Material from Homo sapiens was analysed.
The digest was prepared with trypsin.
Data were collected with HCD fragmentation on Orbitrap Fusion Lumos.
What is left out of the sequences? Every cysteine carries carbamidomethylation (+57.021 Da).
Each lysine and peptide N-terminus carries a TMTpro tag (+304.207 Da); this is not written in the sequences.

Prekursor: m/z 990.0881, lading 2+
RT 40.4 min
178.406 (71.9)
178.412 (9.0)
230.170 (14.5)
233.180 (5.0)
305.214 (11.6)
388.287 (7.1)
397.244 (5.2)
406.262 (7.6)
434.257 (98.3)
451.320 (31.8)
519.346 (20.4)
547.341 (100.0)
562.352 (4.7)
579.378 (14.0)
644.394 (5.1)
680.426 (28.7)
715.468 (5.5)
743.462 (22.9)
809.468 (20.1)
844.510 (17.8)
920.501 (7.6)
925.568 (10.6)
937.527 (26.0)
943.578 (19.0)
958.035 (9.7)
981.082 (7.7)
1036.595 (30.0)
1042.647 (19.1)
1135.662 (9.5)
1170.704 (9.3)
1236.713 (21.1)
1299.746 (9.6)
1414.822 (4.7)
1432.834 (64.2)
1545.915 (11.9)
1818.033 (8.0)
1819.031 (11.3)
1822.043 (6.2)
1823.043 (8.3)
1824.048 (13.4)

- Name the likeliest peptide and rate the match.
  EIPVTVVQETQK (confidence 99%)

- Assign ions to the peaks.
  451.320 = y1+ | 579.378 = y2+ | 680.426 = y3+ | 809.468 = y4+ | 937.527 = y5+ | 1036.595 = y6+ | 1135.662 = y7+ | 1236.713 = y8+ | 1432.834 = y10+ | 1545.915 = y11+ | 434.257 = b1+ | 547.341 = b2+ | 644.394 = b3+ | 743.462 = b4+ | 844.510 = b5+ | 943.578 = b6+ | 1042.647 = b7+ | 1170.704 = b8+ | 1299.746 = b9+ | 562.352 = y2-NH3+ | 920.501 = y5-NH3+ | 1414.822 = y10-H2O+ | 925.568 = b6-H2O+ | 406.262 = a1+ | 519.346 = a2+ | 715.468 = a4+ | 981.082 = prec-H2O++ | 397.244 = internal PVTV | 305.214 = tag ion

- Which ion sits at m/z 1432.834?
  m/z: 1432.834 | Ion: y10+ | Description: the last 10 residues (PVTVVQETQK), charge 1+

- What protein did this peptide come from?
  Sentrin-specific protease 1 (SENP1, Q9P0U3), residues 397 to 408.

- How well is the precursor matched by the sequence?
  Error +1.0 ppm vs. calculated m/z 990.0871.